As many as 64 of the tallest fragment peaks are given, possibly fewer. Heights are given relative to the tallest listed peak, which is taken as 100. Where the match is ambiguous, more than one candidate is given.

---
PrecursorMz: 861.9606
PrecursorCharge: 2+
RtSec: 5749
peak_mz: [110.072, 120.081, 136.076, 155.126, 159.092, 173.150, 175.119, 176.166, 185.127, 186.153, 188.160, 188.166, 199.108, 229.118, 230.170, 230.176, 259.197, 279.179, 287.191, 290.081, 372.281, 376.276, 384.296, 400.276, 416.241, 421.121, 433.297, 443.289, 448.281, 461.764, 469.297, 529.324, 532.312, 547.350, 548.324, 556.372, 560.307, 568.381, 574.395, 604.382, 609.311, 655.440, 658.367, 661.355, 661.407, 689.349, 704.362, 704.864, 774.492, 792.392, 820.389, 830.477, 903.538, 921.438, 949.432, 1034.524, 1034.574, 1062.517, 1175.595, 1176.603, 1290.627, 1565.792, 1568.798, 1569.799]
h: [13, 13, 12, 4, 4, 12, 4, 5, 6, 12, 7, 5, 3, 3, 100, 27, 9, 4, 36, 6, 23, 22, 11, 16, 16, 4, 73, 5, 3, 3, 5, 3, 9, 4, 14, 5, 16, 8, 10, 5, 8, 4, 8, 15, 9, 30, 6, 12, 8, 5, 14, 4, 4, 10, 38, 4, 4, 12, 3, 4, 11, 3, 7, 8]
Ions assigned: {"376.28": "y1 +K[TMT6plex]", "433.30": "y2 +G", "548.32": "y3 +D", "661.41": "y4 +L", "774.49": "y5 +L", "903.54": "y6 +E", "1034.57": "y7 +M", "287.19": "b1 +[TMT6plex]-G", "400.28": "b2 +I", "560.31": "b3 +C[Carbamidomethyl]", "689.35": "b4 +E", "820.39": "b5 +M", "949.43": "b6 +E", "1062.52": "b7 +L", "1175.60": "b8 +L", "1290.63": "b9 +D", "259.20": "a1", "372.28": "a2", "532.31": "a3", "661.36": "a4", "792.39": "a5", "921.44": "a6", "1034.52": "a7", "229.12": "int(LD)", "290.08": "int(C[Carbamidomethyl]E)", "421.12": "int(C[Carbamidomethyl]EM)", "230.17": "tag ion", "1176.60": "b8 iso1"}
Proposed sequence: [TMT6plex]-GIC[Carbamidomethyl]EMELLDGK[TMT6plex]
Conf.: 99%
Not ruled out: none close
Precursor mass error: -1.8 ppm
Matched intensity: 65%
Bonds covered: 10 of 10
Observed mass: 1721.907 Da

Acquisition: organism=Homo sapiens. Recorded for this sample: run type: fraction series; material: cells; fraction: 3. Digestion protease: trypsin. The spectra come from Q Exactive HF, and fragmentation was by HCD.